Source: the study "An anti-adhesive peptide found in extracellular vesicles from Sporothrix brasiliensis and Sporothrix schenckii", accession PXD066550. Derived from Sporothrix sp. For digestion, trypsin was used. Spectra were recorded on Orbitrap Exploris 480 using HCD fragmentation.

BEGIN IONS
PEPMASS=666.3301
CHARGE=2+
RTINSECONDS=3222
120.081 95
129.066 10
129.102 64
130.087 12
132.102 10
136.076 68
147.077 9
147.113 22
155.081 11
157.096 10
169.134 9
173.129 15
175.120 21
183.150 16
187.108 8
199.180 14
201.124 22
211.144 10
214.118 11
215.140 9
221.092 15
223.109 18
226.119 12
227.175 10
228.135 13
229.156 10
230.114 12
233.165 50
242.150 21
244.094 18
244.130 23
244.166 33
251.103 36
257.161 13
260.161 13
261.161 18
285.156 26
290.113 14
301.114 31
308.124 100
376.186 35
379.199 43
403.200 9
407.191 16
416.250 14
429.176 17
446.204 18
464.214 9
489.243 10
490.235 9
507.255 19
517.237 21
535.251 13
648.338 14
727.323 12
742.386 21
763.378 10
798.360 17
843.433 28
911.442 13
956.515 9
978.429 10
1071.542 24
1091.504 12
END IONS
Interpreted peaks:
y1 +K	147.113
y7	727.323
y8 +A	798.360
y9 +L	911.442
b2 +YG	221.092
b3 +S	308.124
y1-H2O	129.102
y1-NH3	130.087
y2-NH3	187.108
y4-H2O	464.214
b3-H2O	290.113
b4-H2O	403.200
internal ASA	230.114
Imm-Y	136.076
Best candidate: YGSILASASYDGK, 99%
Chemical formula: C59H90N14O21
Calculated monoisotopic mass: 1330.6405 Da
Order taken from the database: Y1-G2, S7-G12